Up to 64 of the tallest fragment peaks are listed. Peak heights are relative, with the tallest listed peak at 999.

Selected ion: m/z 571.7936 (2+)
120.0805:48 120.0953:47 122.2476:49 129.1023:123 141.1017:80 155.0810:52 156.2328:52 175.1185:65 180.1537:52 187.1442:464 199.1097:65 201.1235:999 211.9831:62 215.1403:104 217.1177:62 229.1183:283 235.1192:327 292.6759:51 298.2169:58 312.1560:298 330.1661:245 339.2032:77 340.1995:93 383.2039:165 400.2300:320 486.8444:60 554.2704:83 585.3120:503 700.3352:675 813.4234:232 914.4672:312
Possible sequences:
#1 DITIDGQPAGR, probability 99%
Modified residues: none; Molecular formula: C47H79N15O18; Monoisotopic mass: 1141.5728 Da; Error: -0.1 ppm; Matched intensity: 76%; Backbone bonds with an ion: 6 of 10; Protein match: Peptidyl-prolyl cis-trans isomerase (AFUA_3G07430, Q4WWX5); Position in protein: 8-18; Specificity: one end was not made by the enzyme
Peaks accounted for:
120.0805 48 ?
120.0953 47 ?
122.2476 49 ?
129.1023 123 ?
141.1017 80 ?
155.0810 52 ?
156.2328 52 ?
175.1185 65 y1
180.1537 52 ?
187.1442 464 internal IT-CO
199.1097 65 ?
201.1235 999 a2
211.9831 62 ?
215.1403 104 internal IT
217.1177 62 ?
229.1183 283 b2
235.1192 327 ?
292.6759 51 ?
298.2169 58 ?
312.1560 298 b3-H2O
330.1661 245 b3
339.2032 77 ?
340.1995 93 ?
383.2039 165 y4-NH3
400.2300 320 y4
486.8444 60 ?
554.2704 83 ?
585.3120 503 y6
700.3352 675 y7
813.4234 232 y8
914.4672 312 y9

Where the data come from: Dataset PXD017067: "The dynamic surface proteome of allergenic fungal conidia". The proteins had been digested by trypsin. Acquisition instrument: Q Exactive.